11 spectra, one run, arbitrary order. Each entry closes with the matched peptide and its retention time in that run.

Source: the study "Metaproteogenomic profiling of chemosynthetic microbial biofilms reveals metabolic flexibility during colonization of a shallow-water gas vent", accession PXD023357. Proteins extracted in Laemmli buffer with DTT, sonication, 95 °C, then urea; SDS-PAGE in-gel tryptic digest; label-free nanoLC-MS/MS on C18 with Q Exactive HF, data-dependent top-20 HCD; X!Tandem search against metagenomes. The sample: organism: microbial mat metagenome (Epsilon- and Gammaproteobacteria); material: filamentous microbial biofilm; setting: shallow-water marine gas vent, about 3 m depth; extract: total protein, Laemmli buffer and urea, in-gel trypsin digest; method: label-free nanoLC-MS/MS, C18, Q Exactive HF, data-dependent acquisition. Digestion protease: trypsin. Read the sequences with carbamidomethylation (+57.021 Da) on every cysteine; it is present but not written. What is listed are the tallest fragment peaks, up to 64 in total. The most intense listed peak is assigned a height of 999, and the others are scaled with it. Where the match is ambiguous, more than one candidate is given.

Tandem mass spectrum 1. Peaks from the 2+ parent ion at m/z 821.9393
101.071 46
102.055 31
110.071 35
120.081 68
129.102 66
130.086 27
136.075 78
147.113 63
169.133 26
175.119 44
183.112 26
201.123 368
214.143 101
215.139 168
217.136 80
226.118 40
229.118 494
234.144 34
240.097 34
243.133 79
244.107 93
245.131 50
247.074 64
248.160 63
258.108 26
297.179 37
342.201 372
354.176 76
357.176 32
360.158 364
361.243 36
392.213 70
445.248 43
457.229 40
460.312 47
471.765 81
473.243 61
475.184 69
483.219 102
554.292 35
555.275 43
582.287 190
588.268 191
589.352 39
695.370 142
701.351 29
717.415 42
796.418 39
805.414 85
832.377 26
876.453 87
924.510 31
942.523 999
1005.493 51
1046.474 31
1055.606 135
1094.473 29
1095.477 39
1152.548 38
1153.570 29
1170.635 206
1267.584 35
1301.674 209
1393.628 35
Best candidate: DIIMDIPQQEVITK
ID confidence: confident, 99%
Other candidates: none close
Interpreted peaks: 147.113 = y1; 248.160 = y2; 361.243 = y3; 460.312 = y4; 589.352 = y5; 717.415 = y6; 942.523 = y8; 471.765 = y8^2; 1055.606 = y9; 1170.635 = y10; 1301.674 = y11; 229.118 = b2; 342.201 = b3; 473.243 = b4; 588.268 = b5; 701.351 = b6; 129.102 = y1-H2O; 130.086 = y1-NH3; 924.510 = y8-H2O; 201.123 = a2; 445.248 = a4; 215.139 = IT internal; 217.136 = IM-CO internal; 226.118 = PQ internal; 240.097 = QE-H2O internal; 245.131 = IM internal; 247.074 = MD internal; 258.108 = QE internal; 354.176 = PQQ internal; 357.176 = QEV internal; 360.158 = IMD internal; 483.219 = PQQE internal; 582.287 = PQQEV internal; 695.370 = PQQEVI internal; 101.071 = Q immonium; 102.055 = E immonium
Retention time: 128.4 min

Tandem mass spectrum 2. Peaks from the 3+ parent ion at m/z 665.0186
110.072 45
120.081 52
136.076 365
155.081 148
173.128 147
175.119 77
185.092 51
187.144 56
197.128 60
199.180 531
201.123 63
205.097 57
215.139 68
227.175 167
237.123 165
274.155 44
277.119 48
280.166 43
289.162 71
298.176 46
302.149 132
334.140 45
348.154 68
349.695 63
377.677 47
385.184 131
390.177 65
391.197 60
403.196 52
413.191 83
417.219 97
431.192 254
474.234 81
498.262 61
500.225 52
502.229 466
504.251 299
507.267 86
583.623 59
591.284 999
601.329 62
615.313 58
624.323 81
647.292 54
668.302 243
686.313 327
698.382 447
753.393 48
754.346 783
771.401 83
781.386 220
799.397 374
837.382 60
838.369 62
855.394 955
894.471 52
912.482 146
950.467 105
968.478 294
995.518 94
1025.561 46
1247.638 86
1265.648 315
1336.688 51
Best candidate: LIPGFEAPSILTYSSQNR
ID confidence: confident, 99%
Other candidates: none close
Interpreted peaks: 175.119 = y1; 289.162 = y2; 417.219 = y3; 504.251 = y4; 591.284 = y5; 754.346 = y6; 377.677 = y6^2; 855.394 = y7; 968.478 = y8; 1265.648 = y11; 1336.688 = y12; 227.175 = b2; 912.482 = b9; 1025.561 = b10; 837.382 = y7-H2O; 838.369 = y7-NH3; 950.467 = y8-H2O; 1247.638 = y11-H2O; 624.323 = y11-H2O^2; 894.471 = b9-H2O; 199.180 = a2; 155.081 = PG internal; 173.128 = SI-CO internal; 185.092 = PS internal; 187.144 = LT-CO internal; 197.128 = LT-H2O internal; 201.123 = SI internal; 205.097 = GF internal; 215.139 = LT internal; 277.119 = FE internal; 280.166 = PSI-H2O internal; 298.176 = PSI internal; 302.149 = PGF internal; 334.140 = GFE internal; 348.154 = FEA internal; 431.192 = PGFE internal; 502.229 = PGFEA internal; 120.081 = F immonium; 136.076 = Y immonium
Retention time: 140.9 min

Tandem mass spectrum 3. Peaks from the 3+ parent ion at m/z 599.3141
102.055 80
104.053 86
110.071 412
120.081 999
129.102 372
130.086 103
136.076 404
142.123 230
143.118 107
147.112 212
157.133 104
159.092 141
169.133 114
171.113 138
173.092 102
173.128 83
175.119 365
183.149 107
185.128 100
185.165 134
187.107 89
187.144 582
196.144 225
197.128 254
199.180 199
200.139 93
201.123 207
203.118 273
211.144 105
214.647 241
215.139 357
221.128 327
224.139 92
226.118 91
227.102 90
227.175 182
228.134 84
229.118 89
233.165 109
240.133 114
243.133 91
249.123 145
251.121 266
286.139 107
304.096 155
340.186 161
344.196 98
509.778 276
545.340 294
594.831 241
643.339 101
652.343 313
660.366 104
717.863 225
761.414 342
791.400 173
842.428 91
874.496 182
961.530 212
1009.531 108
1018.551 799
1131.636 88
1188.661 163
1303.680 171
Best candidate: ITFMDGLGSLTDKIER
ID confidence: confident, 99%
Other candidates: none close
Interpreted peaks: 175.119 = y1; 545.340 = y4; 660.366 = y5; 761.414 = y6; 874.496 = y7; 961.530 = y8; 1018.551 = y9; 509.778 = y9^2; 1131.636 = y10; 1188.661 = y11; 594.831 = y11^2; 1303.680 = y12; 652.343 = y12^2; 717.863 = y13^2; 791.400 = y14^2; 215.139 = b2; 643.339 = y5-NH3; 197.128 = b2-H2O; 344.196 = b3-H2O; 187.144 = a2; 143.118 = GL-CO internal; 171.113 = GL internal; 173.128 = SL-CO internal; 201.123 = SL internal; 221.128 = TF-CO internal; 228.134 = GLG internal; 243.133 = IE internal; 249.123 = TF internal; 286.139 = DGL internal; 304.096 = MDG internal; 102.055 = E immonium; 104.053 = M immonium; 120.081 = F immonium
Retention time: 138.6 min

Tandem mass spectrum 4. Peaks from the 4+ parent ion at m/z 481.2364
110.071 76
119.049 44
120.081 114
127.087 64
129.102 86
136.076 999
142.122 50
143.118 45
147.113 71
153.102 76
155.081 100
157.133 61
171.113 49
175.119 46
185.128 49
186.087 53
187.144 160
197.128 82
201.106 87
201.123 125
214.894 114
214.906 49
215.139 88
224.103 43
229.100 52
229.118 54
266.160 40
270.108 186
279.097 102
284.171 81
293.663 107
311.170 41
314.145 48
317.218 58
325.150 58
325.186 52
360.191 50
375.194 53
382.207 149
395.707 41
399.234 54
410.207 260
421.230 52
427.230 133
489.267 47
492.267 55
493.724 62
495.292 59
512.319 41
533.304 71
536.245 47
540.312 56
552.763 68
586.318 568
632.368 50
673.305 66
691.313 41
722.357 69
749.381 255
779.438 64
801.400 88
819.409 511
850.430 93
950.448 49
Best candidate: LAGQGLYDGPMPTEAHHK
ID confidence: confident, 99%
Other candidates: none close
Interpreted peaks: 147.113 = y1; 284.171 = y2; 421.230 = y3; 492.267 = y4; 722.357 = y6; 819.409 = y7; 410.207 = y7^2; 950.448 = y8; 552.763 = y10^2; 185.128 = b2; 427.230 = b5; 540.312 = b6; 129.102 = y1-H2O; 266.160 = y2-H2O; 801.400 = y7-H2O; 157.133 = a2; 399.234 = a5; 512.319 = a6; 270.108 = DGP internal; 314.145 = AGQG internal; 536.245 = PTEAH internal; 673.305 = PTEAHH internal; 110.071 = H immonium; 136.076 = Y immonium
Retention time: 71.0 min

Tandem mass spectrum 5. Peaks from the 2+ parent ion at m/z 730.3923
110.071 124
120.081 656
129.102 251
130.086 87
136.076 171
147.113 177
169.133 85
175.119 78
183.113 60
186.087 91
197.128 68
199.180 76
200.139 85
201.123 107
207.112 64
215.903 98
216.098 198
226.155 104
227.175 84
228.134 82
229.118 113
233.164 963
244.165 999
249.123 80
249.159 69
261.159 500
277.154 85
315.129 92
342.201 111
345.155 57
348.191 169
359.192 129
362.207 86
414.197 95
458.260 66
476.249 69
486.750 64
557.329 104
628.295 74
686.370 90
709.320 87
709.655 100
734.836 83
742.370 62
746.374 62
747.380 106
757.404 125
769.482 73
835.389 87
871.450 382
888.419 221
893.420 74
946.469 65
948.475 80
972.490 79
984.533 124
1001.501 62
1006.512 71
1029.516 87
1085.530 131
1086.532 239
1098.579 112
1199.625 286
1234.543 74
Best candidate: IFTNINAEVVDPK
ID confidence: confident, 99%
Other candidates: none close
Interpreted peaks: 147.113 = y1; 244.165 = y2; 359.192 = y3; 458.260 = y4; 557.329 = y5; 686.370 = y6; 757.404 = y7; 871.450 = y8; 984.533 = y9; 1098.579 = y10; 1199.625 = y11; 261.159 = b2; 362.207 = b3; 476.249 = b4; 129.102 = y1-H2O; 130.086 = y1-NH3; 226.155 = y2-H2O; 233.164 = a2; 186.087 = NA internal; 200.139 = NI-CO internal; 201.123 = EV-CO internal; 216.098 = TN internal; 228.134 = NI internal; 229.118 = EV internal; 249.123 = FT internal; 315.129 = NAE internal; 414.197 = NAEV internal; 120.081 = F immonium
Retention time: 108.5 min

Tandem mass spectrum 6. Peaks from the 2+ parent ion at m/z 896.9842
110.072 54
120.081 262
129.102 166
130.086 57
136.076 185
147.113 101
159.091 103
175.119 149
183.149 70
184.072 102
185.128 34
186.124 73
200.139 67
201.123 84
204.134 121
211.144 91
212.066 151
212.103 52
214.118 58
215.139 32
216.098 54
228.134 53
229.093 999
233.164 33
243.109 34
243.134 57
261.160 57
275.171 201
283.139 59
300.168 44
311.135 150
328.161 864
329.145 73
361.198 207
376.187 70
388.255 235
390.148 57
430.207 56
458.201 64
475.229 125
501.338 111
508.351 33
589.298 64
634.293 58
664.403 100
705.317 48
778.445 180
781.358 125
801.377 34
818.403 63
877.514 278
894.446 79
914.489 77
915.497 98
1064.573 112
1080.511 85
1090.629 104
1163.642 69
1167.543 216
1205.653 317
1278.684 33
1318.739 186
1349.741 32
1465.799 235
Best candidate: NNVFIDNVVNYIIAGK
ID confidence: confident, 99%
Other candidates: none close
Interpreted peaks: 147.113 = y1; 204.134 = y2; 275.171 = y3; 388.255 = y4; 501.338 = y5; 664.403 = y6; 778.445 = y7; 877.514 = y8; 1090.629 = y10; 1205.653 = y11; 1318.739 = y12; 1465.799 = y13; 229.093 = b2; 328.161 = b3; 475.229 = b4; 129.102 = y1-H2O; 130.086 = y1-NH3; 186.124 = y2-H2O; 212.066 = b2-NH3; 311.135 = b3-NH3; 458.201 = b4-NH3; 300.168 = a3; 185.128 = IA internal; 214.118 = NV internal; 233.164 = FI-CO internal; 261.160 = FI internal; 329.145 = DNV internal; 376.187 = FID internal; 120.081 = F immonium; 136.076 = Y immonium
Retention time: 162.1 min

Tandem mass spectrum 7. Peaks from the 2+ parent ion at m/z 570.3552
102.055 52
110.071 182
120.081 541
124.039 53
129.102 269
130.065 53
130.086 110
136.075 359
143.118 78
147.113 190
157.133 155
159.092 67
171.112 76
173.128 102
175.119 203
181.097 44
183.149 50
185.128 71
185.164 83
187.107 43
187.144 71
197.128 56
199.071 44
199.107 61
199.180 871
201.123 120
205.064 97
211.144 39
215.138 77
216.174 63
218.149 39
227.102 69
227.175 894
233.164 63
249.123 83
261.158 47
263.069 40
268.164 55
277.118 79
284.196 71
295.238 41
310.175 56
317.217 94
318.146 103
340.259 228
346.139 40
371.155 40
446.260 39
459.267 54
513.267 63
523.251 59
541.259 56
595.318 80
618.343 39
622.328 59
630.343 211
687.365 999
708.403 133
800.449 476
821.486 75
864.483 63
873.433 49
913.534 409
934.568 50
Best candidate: LLLIGPSEGIK
ID confidence: confident, 99%
Other candidates: none close
Interpreted peaks: 147.113 = y1; 317.217 = y3; 446.260 = y4; 630.343 = y6; 687.365 = y7; 800.449 = y8; 913.534 = y9; 227.175 = b2; 340.259 = b3; 129.102 = y1-H2O; 130.086 = y1-NH3; 199.180 = a2; 143.118 = IG-CO internal; 171.112 = IG internal; 268.164 = IGP internal; 284.196 = LIG internal; 371.155 = GPSE internal; 102.055 = E immonium
Retention time: 124.2 min

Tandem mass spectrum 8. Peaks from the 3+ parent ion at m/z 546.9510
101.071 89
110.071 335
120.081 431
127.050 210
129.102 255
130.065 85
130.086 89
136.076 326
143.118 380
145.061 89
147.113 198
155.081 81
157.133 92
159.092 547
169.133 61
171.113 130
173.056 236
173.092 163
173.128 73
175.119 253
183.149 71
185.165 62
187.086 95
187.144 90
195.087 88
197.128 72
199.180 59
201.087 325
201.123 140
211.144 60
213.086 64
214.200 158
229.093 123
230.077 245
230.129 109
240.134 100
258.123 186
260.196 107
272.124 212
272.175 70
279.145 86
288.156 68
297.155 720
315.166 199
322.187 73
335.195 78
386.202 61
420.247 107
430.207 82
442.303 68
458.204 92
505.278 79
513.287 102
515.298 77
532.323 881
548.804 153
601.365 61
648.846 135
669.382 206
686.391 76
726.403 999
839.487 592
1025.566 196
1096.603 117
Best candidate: GDGIAEAWLGHPIFR
ID confidence: confident, 99%
Other candidates: none close
Interpreted peaks: 175.119 = y1; 322.187 = y2; 532.323 = y4; 669.382 = y5; 335.195 = y5^2; 726.403 = y6; 839.487 = y7; 420.247 = y7^2; 1025.566 = y8; 513.287 = y8^2; 1096.603 = y9; 548.804 = y9^2; 648.846 = y11^2; 173.056 = b2; 230.077 = b3; 515.298 = y4-NH3; 145.061 = a2; 143.118 = GI-CO internal; 171.113 = GI internal; 173.092 = AE-CO internal; 183.149 = PI-CO internal; 195.087 = GH internal; 201.087 = AE internal; 211.144 = PI internal; 230.129 = AW-CO internal; 258.123 = AW internal; 272.124 = AEA internal; 458.204 = AEAW internal; 110.071 = H immonium; 120.081 = F immonium; 159.092 = W immonium
Retention time: 136.4 min

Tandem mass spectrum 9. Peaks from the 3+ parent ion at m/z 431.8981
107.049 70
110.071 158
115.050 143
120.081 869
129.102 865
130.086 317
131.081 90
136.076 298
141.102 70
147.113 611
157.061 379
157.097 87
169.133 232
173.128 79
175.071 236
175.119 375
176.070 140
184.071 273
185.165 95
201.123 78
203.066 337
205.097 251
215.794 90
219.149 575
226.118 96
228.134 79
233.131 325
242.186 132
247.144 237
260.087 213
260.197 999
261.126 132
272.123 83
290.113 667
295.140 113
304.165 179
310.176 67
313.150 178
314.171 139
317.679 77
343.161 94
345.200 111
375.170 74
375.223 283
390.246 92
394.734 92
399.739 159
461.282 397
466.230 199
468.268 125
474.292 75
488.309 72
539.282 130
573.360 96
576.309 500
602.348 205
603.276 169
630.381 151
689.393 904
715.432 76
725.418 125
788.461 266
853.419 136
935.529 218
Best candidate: SDGVFVLDASKR
ID confidence: confident, 99%
Other candidates: none close
Interpreted peaks: 175.119 = y1; 390.246 = y3; 461.282 = y4; 576.309 = y5; 689.393 = y6; 345.200 = y6^2; 788.461 = y7; 394.734 = y7^2; 935.529 = y8; 468.268 = y8^2; 203.066 = b2; 260.087 = b3; 175.071 = a2; 272.123 = DGV internal; 304.165 = GVF internal; 120.081 = F immonium
Retention time: 80.6 min

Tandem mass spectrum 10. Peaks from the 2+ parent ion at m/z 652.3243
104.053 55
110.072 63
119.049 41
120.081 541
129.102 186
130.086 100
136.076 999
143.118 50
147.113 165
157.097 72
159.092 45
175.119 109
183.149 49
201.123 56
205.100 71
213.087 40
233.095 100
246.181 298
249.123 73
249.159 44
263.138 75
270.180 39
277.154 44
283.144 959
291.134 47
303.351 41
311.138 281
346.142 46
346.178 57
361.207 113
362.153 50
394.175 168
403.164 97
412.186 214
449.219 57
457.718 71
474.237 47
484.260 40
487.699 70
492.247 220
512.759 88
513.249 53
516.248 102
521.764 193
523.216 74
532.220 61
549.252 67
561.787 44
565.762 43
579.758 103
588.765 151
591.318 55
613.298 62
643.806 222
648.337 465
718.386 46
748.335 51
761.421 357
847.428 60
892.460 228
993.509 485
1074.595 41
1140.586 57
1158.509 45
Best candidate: YFTMLGVMDVK
ID confidence: confident, 99%
Other candidates: none close
Interpreted peaks: 147.113 = y1; 246.181 = y2; 361.207 = y3; 492.247 = y4; 591.318 = y5; 648.337 = y6; 761.421 = y7; 892.460 = y8; 993.509 = y9; 1140.586 = y10; 311.138 = b2; 412.186 = b3; 129.102 = y1-H2O; 130.086 = y1-NH3; 474.237 = y4-H2O; 561.787 = y10-H2O^2; 394.175 = b3-H2O; 283.144 = a2; 643.806 = p-NH3^2; 157.097 = GV internal; 205.100 = TM-CO internal; 233.095 = TM internal; 249.123 = FT internal; 270.180 = LGV internal; 346.142 = VMD internal; 346.178 = TML internal; 403.164 = GVMD internal; 104.053 = M immonium; 120.081 = F immonium; 136.076 = Y immonium
Retention time: 140.0 min

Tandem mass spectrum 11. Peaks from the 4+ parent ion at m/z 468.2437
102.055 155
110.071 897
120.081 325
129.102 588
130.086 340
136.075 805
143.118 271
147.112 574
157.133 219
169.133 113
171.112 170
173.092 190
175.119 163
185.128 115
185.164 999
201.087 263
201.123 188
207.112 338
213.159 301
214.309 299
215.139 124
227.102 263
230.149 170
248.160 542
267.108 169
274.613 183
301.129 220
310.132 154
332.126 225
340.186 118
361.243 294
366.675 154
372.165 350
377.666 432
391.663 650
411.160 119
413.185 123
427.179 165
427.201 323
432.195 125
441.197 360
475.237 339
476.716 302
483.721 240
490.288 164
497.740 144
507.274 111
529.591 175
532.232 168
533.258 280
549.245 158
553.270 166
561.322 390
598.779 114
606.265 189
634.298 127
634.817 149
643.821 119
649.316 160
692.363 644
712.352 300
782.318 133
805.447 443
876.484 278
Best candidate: IVAYHESGHALMAELTK
ID confidence: confident, 99%
Other candidates: none close
Interpreted peaks: 147.112 = y1; 248.160 = y2; 361.243 = y3; 490.288 = y4; 561.322 = y5; 692.363 = y6; 805.447 = y7; 876.484 = y8; 507.274 = y9^2; 643.821 = y12^2; 712.352 = y13^2; 475.237 = y13^3; 529.591 = y14^3; 553.270 = y15^3; 213.159 = b2; 497.740 = b9^2; 533.258 = b10^2; 129.102 = y1-H2O; 130.086 = y1-NH3; 230.149 = y2-H2O; 634.817 = y12-H2O^2; 185.164 = a2; 143.118 = VA-CO internal; 157.133 = AL-CO internal; 171.112 = VA internal; 173.092 = AE-CO internal; 185.128 = AL internal; 201.087 = AE internal; 215.139 = LT internal; 267.108 = HE internal; 301.129 = YH internal; 332.126 = MAE internal; 372.165 = AYH internal; 411.160 = HESG internal; 102.055 = E immonium; 110.071 = H immonium; 136.075 = Y immonium
Retention time: 94.8 min